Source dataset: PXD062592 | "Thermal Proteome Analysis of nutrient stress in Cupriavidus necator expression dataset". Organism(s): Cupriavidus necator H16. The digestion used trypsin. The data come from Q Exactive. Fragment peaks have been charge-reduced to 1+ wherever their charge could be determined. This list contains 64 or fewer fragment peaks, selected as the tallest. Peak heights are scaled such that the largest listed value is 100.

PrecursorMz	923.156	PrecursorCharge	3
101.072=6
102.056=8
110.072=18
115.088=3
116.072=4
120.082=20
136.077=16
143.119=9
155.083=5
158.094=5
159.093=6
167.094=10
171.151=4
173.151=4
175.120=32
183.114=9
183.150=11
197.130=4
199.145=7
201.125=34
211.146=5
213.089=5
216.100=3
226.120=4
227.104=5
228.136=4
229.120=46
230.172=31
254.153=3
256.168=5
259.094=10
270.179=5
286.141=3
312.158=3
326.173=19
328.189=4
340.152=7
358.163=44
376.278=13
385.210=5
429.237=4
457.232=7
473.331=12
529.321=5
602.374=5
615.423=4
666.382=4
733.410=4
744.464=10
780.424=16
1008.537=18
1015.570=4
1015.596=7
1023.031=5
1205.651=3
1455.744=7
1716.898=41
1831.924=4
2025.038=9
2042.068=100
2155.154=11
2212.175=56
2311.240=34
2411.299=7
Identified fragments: {"imm E": 102.056, "GP internal": 155.083, "y1-NH3": 158.094, "VV-CO internal": 171.151, "y1": 175.120, "IP-CO internal": 183.150, "VV internal": 199.145, "a2": 201.125, "IP internal": 211.146, "PD internal": 213.089, "b2": 229.120, "VVG internal": 256.168, "EE internal": 259.094, "PID internal": 326.173, "EVV internal": 328.189, "b3-H2O": 340.152, "b3": 358.163, "EVVG internal": 385.210, "a4": 429.237, "b4": 457.232, "y5": 615.423, "y6": 744.464, "y8": 1015.596, "y22²⁺": 1205.651, "y13-NH3": 1455.744, "y15": 1716.898, "y16": 1831.924, "y18-NH3": 2025.038, "y18": 2042.068, "y19": 2155.154, "y20": 2212.175, "y21": 2311.240}
Sequences that fit:
1. VEEVVGIPIDMISTGPDRDETILLR, probability 99%
Calculated mass: 2766.4473 Da | Matched intensity: 68% | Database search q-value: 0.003 | Organism: Cupriavidus necator | Order taken from the database: V1-E2, P8-I9, M11-D17, R18-D19, T21-L24